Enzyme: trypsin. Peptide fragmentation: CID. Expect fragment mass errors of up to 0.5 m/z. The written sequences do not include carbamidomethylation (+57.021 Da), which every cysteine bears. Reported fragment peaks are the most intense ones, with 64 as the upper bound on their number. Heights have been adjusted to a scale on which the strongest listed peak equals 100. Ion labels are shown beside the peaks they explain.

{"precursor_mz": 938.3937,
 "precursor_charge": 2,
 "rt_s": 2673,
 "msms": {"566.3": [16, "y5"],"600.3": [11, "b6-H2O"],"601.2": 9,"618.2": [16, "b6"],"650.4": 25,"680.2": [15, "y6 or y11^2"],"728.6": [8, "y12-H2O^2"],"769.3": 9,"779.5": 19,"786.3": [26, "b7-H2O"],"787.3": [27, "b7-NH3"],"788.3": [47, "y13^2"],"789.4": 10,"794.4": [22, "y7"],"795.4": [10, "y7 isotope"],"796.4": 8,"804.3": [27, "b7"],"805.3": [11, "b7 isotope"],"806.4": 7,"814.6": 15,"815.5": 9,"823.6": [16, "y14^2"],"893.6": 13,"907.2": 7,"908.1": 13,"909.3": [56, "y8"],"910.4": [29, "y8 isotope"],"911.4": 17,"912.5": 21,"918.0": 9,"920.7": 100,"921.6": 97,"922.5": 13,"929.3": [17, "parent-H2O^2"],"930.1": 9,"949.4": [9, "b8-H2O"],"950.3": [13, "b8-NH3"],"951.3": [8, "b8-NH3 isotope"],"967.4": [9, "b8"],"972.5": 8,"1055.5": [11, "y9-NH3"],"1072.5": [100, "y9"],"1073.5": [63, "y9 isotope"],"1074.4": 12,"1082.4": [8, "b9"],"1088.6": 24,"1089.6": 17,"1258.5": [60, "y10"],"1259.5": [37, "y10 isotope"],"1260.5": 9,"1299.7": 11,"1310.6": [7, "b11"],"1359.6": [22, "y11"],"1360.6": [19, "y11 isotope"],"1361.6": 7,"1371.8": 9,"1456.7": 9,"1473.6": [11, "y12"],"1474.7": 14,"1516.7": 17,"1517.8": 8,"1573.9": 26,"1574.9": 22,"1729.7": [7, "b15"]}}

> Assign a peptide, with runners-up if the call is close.
DDATNTWYDNNGTNFK, firm, 99%